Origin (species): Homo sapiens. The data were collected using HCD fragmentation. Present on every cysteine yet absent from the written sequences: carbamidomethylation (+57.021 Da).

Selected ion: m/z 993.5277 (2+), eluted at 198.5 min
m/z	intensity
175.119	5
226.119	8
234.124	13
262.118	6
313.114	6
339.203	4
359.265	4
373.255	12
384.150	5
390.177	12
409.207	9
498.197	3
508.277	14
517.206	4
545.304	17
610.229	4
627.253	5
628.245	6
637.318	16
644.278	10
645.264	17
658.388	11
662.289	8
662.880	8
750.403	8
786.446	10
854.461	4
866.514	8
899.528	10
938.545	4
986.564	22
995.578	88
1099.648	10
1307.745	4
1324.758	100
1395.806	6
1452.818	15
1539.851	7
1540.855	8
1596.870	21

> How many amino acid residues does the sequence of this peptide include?
Residue count: 19.

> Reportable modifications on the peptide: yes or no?
No modifications to list.

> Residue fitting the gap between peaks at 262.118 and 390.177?
They sit 128.059 apart, and that matches glutamine (Q) (residue mass 128.059).

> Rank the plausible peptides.
NFQGSGAPQLSLQIGDVVR - 99%

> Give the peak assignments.
y1 175.12
y3 373.26
y5 545.30
y6 658.39
y7 786.45
y8 899.53
y9 986.56
y10 1099.65
y12 1324.76
y12 2+ 662.88
y13 1395.81
y14 1452.82
y15 1539.85
y16 1596.87
b2 262.12
b3 390.18
b7 662.29
y17-NH3 2+ 854.46
b5-NH3 517.21
b7-H2O 644.28
b7-NH3 645.26
a2 234.12
internal PQ 226.12
internal PQL 339.20
y15 M+1 1540.86